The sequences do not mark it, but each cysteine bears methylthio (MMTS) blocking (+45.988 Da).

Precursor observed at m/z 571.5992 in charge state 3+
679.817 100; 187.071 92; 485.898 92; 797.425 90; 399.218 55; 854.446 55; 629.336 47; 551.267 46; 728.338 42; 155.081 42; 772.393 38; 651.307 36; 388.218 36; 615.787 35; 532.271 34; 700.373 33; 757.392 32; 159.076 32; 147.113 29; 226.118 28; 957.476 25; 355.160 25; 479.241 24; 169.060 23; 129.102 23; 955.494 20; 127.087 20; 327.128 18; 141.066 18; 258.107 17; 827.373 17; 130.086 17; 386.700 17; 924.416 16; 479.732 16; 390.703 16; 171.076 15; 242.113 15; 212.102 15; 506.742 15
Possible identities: {"EGAPGAEGSPGRDGSP(+15.99)GAK": "70%", "something else": "30%"}
Measured neutral mass: 1711.776 Da
Peak annotations:
m/z 127.09: internal PG-CO
m/z 129.10: y1-H2O
m/z 130.09: y1-NH3
m/z 147.11: y1
m/z 155.08: internal PG
m/z 159.08: a2
m/z 169.06: b2-H2O
m/z 171.08: internal P(+15.99)G
m/z 187.07: b2
m/z 226.12: internal GAP
m/z 242.11: internal GSP
m/z 258.11: b3
m/z 355.16: b4
m/z 388.22: y4
m/z 479.24: y10 2+
m/z 485.90: y16 3+
m/z 532.27: y6
m/z 551.27: y12 2+
m/z 615.79: y13 2+
m/z 651.31: y14 2+
m/z 679.82: y15 2+
m/z 728.34: y16 2+
m/z 957.48: y10

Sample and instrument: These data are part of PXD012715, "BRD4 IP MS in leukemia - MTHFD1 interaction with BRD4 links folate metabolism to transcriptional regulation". The sample under study is from Homo sapiens. The sample: material: nuclear extract of leukemia cells; treatment: IgG control pull-down; extract: BRD4 immunopurification, on-bead digest. The digesting enzyme was trypsin. Fragmentation by HCD; spectra measured on Q Exactive.